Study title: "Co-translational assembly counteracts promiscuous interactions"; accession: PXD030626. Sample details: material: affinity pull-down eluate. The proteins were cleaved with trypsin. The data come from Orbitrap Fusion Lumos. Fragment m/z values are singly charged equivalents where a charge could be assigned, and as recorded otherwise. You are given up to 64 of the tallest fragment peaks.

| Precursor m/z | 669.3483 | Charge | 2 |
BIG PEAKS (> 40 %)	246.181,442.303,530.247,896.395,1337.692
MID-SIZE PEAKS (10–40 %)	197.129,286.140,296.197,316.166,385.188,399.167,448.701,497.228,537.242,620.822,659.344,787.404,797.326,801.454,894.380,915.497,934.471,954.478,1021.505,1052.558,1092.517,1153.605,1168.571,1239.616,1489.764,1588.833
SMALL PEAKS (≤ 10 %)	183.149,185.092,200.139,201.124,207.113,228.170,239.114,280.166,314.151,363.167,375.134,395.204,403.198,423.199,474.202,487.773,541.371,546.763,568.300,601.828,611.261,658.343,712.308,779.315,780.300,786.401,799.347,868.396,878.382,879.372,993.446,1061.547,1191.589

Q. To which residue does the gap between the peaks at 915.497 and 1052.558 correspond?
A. The residue matching the gap of 137.061 is histidine (H), residue mass 137.059.

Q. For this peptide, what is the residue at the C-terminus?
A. That is lysine (K).

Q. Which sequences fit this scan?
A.
* PSTHNMEVPVVK | very strong, 99%

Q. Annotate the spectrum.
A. y2 +VK 246.181; y4 +PV 442.303; y5 +V 541.371; y7 +ME 801.454; y8 +N 915.497; y9 +H 1052.558; y10 +T 1153.605; y11++ +S 620.822; b2 +PS 185.092; b3 +T 286.140; b4 +H 423.199; b5 +N 537.242; b7 +ME 797.326; b7++ 399.167; b8 +V 896.395; b8++ 448.701; b9 +P 993.446; b9++ 497.228; b10 +V 1092.517; b10++ 546.763; b11 +V 1191.589; y2-H2O 228.170; y10-H2O++ 568.300; b7-H2O 779.315; b7-NH3 780.300; b8-H2O 878.382; b8-NH3 879.372; a4 395.204; a8 868.396; precursor 1337.692; VP internal 197.129; TH internal 239.114; VPV internal 296.197; NME internal 375.134; NMEV internal 474.202

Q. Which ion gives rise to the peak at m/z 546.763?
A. That's b10++ at m/z 546.763, in other words the first 10 residues (PSTHNMEVPV), charge 2+.

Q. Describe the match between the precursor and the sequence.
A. Referenced to the computed m/z of 669.3477, the error is +0.8 ppm.